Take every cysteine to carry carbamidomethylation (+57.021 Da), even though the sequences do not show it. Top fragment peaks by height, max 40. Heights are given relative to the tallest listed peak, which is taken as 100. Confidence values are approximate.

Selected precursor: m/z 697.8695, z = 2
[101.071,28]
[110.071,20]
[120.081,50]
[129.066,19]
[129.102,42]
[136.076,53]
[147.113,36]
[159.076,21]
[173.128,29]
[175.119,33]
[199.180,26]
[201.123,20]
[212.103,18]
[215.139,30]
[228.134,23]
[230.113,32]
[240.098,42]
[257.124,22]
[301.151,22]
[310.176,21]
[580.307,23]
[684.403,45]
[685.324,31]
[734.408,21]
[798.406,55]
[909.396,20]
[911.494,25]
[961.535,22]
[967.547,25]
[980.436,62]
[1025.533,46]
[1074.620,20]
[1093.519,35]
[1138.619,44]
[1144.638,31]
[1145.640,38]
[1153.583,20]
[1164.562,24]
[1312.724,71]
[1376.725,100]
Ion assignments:
798.406	y(6)
136.076	Imm-Y
1025.533	y(8)
1138.619	y(9)
240.098	b(2)-NH3
129.102	y(1)-H2O
147.113	y(1)
685.324	y(5)
101.071	a(1)
911.494	y(7)
580.307	b(5)-NH3
961.535	y(8)-CH4SO
257.124	b(2)
734.408	y(6)-CH4SO
310.176	y(2)
1074.620	y(9)-CH4SO
Interpretation: QQLNLLM[+15.9949]DLYK
Certainty: high, 99%
Modified residues: oxidation on M7 | Molecular formula: C62H103N15O19S | Calculated monoisotopic mass: 1393.7275 Da | Precursor error: -2.2 ppm | Explained intensity: 39% | Bonds covered: 7 of 10 | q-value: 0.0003 | Neutral mass: 1393.724 Da | Order taken from the database: M7-L9

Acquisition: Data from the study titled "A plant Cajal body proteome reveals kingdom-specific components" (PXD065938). Taxon: Nicotiana benthamiana. Sample details: material: leaf nuclear fractions and isolated Cajal bodies; extract: fluorescence-activated sorted nuclei and particles, crosslink reversed; method: label-free, Orbitrap Exploris 480, top20 HCD; pooled peak list. Proteolytic enzyme: trypsin. Fragment m/z values are singly charged equivalents where a charge could be assigned, and as recorded otherwise.